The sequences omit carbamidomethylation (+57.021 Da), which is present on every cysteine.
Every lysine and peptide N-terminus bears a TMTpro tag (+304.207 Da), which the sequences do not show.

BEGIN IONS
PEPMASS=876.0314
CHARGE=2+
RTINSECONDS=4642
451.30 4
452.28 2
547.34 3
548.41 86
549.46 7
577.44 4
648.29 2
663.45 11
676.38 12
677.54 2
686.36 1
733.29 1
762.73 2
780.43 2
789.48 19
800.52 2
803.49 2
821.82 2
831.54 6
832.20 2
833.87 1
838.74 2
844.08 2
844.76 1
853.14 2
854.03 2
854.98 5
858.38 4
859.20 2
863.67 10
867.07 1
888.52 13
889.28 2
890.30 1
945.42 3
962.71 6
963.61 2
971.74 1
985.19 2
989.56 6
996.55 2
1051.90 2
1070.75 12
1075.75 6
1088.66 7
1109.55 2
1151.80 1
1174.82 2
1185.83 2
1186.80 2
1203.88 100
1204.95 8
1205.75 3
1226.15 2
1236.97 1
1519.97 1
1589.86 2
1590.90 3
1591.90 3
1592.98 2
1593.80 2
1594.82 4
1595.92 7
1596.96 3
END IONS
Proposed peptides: {"GSQVLVTVDPK": "99%"}
Modified residues: only the fixed ones; Monoisotopic mass: 1750.0486 Da; Error: -0.2 ppm; Explained intensity: 75%; Bond coverage: 8 of 10; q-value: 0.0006; Protein: Pyruvate kinase PKLR (Pklr, P53657); Location: 180-190; Precursor neutral mass: 1750.048 Da
Interpreted peaks: 451.30 is y(1), 452.28 is y(1) iso1, 548.41 is y(2), 577.44 is b(3), 648.29 is a(4), 663.45 is y(3), 676.38 is b(4), 677.54 is b(4) iso1, 762.73 is y(4), 789.48 is b(5), 863.67 is y(5), 888.52 is b(6), 962.71 is y(6), 963.61 is y(6) iso1, 989.56 is b(7), 1070.75 is b(8)-H2O, 1075.75 is y(7), 1088.66 is b(8), 1174.82 is y(8), 1203.88 is b(9), 1204.95 is b(9) iso1

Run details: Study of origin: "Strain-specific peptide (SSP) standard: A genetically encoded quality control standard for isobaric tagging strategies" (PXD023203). The sample derives from Mus musculus. The peptides result from digestion with trypsin. Mass spectrometer: Orbitrap Eclipse. Fragmentation method: CID. Low-resolution MS/MS; allow 0.5 m/z on fragment masses.